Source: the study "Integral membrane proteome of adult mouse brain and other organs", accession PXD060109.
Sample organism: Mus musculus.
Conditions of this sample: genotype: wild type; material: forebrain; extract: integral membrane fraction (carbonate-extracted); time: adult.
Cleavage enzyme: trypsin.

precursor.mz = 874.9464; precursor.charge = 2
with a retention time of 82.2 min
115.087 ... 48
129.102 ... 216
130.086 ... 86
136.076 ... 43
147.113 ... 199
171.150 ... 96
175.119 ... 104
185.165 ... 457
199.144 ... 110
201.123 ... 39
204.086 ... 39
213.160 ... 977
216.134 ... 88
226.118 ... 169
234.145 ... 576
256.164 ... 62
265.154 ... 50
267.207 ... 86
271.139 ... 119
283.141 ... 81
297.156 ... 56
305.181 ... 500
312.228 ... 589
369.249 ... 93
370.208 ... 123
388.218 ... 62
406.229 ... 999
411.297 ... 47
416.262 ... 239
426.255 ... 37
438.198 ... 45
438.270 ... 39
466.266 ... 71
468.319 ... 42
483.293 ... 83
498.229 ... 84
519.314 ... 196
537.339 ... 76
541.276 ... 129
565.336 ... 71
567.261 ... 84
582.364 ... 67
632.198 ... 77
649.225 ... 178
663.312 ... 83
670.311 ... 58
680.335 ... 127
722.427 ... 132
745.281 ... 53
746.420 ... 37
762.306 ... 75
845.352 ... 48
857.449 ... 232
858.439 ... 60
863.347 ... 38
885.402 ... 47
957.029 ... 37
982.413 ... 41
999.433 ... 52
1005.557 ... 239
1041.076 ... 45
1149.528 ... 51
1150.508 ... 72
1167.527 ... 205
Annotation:
147.113 → y1 +K
234.145 → y2 +S
305.181 → y3 +A
406.229 → y4 +T
519.314 → y5 +L
670.311 → y6 +C[Trioxidation]
885.402 → y8 +TN
999.433 → y9 +N
1167.527 → y11 +PA
213.160 → b2 +VI
312.228 → b3 +V
411.297 → b4 +V
468.319 → b5 +G
582.364 → b6 +N
129.102 → y1-H2O
130.086 → y1-NH3
216.134 → y2-H2O
388.218 → y4-H2O
982.413 → y9-NH3
1149.528 → y11-H2O
1150.508 → y11-NH3
565.336 → b6-NH3
185.165 → a2
171.150 → VV-CO internal
199.144 → VV internal
256.164 → VVG internal
271.139 → VGN internal
283.141 → NPA internal
369.249 → IVVG internal
370.208 → VVGN internal
498.229 → PANTN internal
649.225 → PANTNC[Trioxidation] internal
Best hit: VIVVGNPANTNC[Trioxidation]LTASK, fairly high, 90%
Formula: C72H125N21O27S | Calculated mass: 1747.8774 Da | Matched intensity: 71% | Protein: Malate dehydrogenase, cytoplasmic (Mdh1, P14152) | Residues: 126-142 | Neutral mass: 1747.878 Da | Order taken from the database: V1-I2, P7-A8, T10-N11